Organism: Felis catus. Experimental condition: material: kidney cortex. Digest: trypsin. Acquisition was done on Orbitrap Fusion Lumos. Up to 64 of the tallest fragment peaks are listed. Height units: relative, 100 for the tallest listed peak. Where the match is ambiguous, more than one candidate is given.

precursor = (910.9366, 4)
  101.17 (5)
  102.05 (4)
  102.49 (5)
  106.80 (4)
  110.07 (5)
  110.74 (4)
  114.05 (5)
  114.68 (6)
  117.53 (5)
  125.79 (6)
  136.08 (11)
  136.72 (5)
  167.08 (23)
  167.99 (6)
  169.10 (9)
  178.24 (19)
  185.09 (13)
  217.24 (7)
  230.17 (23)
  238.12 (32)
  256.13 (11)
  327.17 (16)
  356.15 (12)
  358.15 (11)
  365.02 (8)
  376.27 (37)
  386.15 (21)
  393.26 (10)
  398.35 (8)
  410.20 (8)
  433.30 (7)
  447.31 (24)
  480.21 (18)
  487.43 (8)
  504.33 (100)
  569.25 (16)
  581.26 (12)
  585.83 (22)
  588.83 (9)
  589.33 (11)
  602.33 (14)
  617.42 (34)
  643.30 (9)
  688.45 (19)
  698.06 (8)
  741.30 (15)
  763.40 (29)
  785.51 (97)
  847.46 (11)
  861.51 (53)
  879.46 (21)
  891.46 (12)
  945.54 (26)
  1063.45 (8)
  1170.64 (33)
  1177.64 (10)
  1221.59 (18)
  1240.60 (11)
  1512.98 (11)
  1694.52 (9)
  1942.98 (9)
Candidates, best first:
  [+42.0106]-AEPSAATQSPSVSSSSSGAEPSAPGGGSPGAC[+57.0215]PALGAK[+229.1629] - 0.90
Modifications: acetylation on the N-terminus, carbamidomethylation on C32 and a TMT 6/10/11-plex tag on K38
Elemental formula: C147[13C]4H243N42[15N]O59S
Calculated mass: 3639.7162 Da
Precursor error: +0.3 ppm
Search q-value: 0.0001
Organism: Felis catus
Observed mass: 3639.717 Da
Peak annotations: y1 at 376.27; y2 at 447.31; y3 at 504.33; y4 at 617.42; y5 at 688.45; y6 at 785.51; y6++ at 393.26; y7 at 945.54; y10 at 1170.64; y10++ at 585.83; y15++ at 763.40; b1 at 114.05; b6 at 569.25; b5-H2O at 480.21; PS-H2O internal at 167.08; AP internal at 169.10; PS internal at 185.09; PSA-H2O internal at 238.12; PSA internal at 256.13; PSAA internal at 327.17; PGGGS internal at 356.15; PGAC[+57.0215] internal at 386.15; PSAPG internal at 410.20; Imm-E at 102.05; whole tag at 230.17